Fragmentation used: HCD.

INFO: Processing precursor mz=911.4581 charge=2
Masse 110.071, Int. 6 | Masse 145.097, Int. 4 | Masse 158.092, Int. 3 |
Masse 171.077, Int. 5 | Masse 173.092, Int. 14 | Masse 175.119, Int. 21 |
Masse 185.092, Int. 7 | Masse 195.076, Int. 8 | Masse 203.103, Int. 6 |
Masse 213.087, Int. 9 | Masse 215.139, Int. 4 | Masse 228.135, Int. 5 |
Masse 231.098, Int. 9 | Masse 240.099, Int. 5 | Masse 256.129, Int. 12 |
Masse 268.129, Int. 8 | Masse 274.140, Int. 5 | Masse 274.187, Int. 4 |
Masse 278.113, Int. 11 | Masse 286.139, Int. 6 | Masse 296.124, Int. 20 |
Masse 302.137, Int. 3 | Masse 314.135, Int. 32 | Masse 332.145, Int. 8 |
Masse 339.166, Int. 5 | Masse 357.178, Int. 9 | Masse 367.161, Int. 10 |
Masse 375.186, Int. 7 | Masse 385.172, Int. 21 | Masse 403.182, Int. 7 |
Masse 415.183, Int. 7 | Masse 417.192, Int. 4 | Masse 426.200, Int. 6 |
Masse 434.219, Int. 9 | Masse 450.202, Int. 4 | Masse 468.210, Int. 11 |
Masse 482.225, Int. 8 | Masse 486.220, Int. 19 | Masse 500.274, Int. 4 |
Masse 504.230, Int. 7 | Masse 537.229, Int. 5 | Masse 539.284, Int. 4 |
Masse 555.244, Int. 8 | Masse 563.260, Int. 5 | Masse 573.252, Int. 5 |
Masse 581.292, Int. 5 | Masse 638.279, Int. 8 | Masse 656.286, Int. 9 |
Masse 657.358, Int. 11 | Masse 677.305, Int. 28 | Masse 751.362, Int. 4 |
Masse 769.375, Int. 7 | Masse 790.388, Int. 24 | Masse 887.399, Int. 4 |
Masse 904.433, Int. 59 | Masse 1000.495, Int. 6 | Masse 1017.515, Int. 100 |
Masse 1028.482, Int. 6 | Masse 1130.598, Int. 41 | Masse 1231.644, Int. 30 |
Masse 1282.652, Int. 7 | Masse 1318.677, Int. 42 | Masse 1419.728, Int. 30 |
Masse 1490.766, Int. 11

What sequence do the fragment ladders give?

Precursor m/z = 911.4581, charge = 2+, neutral mass = 1820.902 Da.

y ladder (C-terminus first), start = water + proton (19.018):
y1 175.119: +156.101 = R
y2 274.187: +99.068 = V
y3 434.219: +160.032 = C(+57.02)
y4 563.260: +129.041 = E
y5 677.305: +114.045 = N
y6 790.388: +113.083 = L/I
y7 904.433: +114.045 = N
y8 1017.515: +113.082 = L/I
y9 1130.598: +113.083 = L/I
y10 1231.644: +101.046 = T
y11 1318.677: +87.033 = S
y12 1419.728: +101.051 = T
y13 1490.766: +71.038 = A
Mass difference, last y ion to MH+: 331.14 = a stretch of undetermined residues

The b series is read from the N-terminus and starts from a proton (1.007):
b2 231.098: +230.091 = a gap (could be E + T, or M + V, in either order)
b3 332.145: +101.047 = T
b4 403.182: +71.037 = A
b5 504.230: +101.048 = T

These steps get as far as [gap 230.091]TATSTLLNLNEC[Carbamidomethyl]VR, leaving the gaps open. Leu and Ile weigh the same, so both are written L.

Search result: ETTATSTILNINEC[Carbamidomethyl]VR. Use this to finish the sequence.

ET accounts for the 230.091 gap (calc. 230.090).
The whole peptide comes to 1820.894 Da, against 1820.902 measured.

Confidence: near certain, 99%
Fragment ions:
175.119,y1
274.187,y2
434.219,y3
563.260,y4
677.305,y5
790.388,y6
904.433,y7
1017.515,y8
1130.598,y9
1231.644,y10
1318.677,y11
1419.728,y12
1490.766,y13
231.098,b2
332.145,b3
403.182,b4
504.230,b5
158.092,y1-NH3
417.192,y3-NH3
887.399,y7-NH3
1000.495,y8-NH3
213.087,b2-H2O
314.135,b3-H2O
385.172,b4-H2O
486.220,b5-H2O
573.252,b6-H2O
203.103,a2
375.186,a4
145.097,internal TA-CO
173.092,internal TA
215.139,internal TI
228.135,internal LN
256.129,internal TTA-H2O
274.140,internal TTA
339.166,internal INE-H2O
357.178,internal INE